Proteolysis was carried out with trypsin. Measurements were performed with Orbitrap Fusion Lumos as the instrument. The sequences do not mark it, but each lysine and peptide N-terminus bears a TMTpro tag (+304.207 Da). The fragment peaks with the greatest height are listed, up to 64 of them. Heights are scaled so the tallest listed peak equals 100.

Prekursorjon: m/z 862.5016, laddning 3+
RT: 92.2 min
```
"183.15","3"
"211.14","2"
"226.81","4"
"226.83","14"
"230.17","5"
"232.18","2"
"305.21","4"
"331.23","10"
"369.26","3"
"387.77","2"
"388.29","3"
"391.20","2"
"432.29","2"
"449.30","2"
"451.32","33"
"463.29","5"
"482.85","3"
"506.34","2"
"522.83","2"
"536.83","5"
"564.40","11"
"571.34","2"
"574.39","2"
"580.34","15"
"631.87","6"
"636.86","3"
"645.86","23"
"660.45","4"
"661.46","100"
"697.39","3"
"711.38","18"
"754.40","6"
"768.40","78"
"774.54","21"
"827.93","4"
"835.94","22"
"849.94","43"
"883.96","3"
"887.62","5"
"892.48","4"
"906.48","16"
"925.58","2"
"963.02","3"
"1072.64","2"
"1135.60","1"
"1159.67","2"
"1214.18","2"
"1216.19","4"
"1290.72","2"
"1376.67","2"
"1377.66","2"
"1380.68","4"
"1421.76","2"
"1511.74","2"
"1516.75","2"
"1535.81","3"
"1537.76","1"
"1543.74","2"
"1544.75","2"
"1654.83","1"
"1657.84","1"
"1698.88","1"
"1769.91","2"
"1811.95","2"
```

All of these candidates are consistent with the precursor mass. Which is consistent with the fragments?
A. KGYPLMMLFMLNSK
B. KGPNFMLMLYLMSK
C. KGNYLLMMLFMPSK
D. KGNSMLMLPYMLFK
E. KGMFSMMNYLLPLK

Answer: E
Series b and y, matched ions: 2 for A, 2 for B, 2 for C, 2 for D and 25 for E.

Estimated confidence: 99%
Interpreted peaks: 661.46 -> y3, 768.40 -> b8 2+, 849.94 -> b9 2+, 451.32 -> y1, 645.86 -> b6 2+, 774.54 -> y4, 711.38 -> b7 2+, 906.48 -> b10 2+, 580.34 -> b5 2+, 564.40 -> y2, 331.23 -> y3 2+, 536.83 -> b4 2+, 887.62 -> y5, 463.29 -> b3 2+, 305.21 -> whole tag, 1535.81 -> b8, 636.86 -> b6-H2O 2+, 963.02 -> b11 2+, 369.26 -> b1 2+, 183.15 -> internal-LP-CO, 1290.72 -> b6, 571.34 -> b5-H2O 2+, 391.20 -> internal-NYL, 1072.64 -> b4, 1159.67 -> b5, 387.77 -> y4 2+, 1421.76 -> b7, 1811.95 -> b10, 211.14 -> internal-LP, 925.58 -> b3, 1698.88 -> b9